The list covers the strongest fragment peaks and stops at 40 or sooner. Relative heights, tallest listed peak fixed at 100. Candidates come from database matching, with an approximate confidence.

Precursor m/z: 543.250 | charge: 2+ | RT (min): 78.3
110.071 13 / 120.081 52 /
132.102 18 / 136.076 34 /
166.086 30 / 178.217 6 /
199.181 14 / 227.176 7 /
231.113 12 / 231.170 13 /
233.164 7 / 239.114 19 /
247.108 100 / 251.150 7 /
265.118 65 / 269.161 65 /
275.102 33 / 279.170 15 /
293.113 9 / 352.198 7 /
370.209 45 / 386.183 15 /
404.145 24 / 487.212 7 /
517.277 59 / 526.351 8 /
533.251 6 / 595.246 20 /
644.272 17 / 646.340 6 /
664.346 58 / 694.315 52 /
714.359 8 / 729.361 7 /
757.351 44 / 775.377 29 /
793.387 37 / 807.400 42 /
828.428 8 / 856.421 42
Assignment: EYEFFTHL (almost certain)
PTMs: none
Elemental formula: C53H68N10O15
Intensity explained: 57%
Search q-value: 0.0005
Protein match: Phenylalanine-4-hydroxylase (PAH, P00439)
Residues: 76-83
Organism: Homo sapiens
Neutral mass: 1084.485 Da
Annotation: y2 (269.161) | a2 (265.118) | y4 (517.277) | y5 (664.346) | F immonium (120.081) | y3 (370.209) | y6 (793.387) | Y immonium (136.076) | b2-H2O (275.102) | y6-H2O (775.377) | b3-H2O (404.145) | internal TH (239.114) | y1 (132.102) | internal FTH (386.183) | H immonium (110.071) | b2 (293.113) | y2-H2O (251.150) | y3-H2O (352.198) | y5-H2O (646.340) | internal FFTH (533.251)

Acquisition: The sample material stems from Homo sapiens. The peptides were analyzed without enzymatic digestion. The fragmentation method was HCD, and the measurements were made on Orbitrap Fusion Lumos.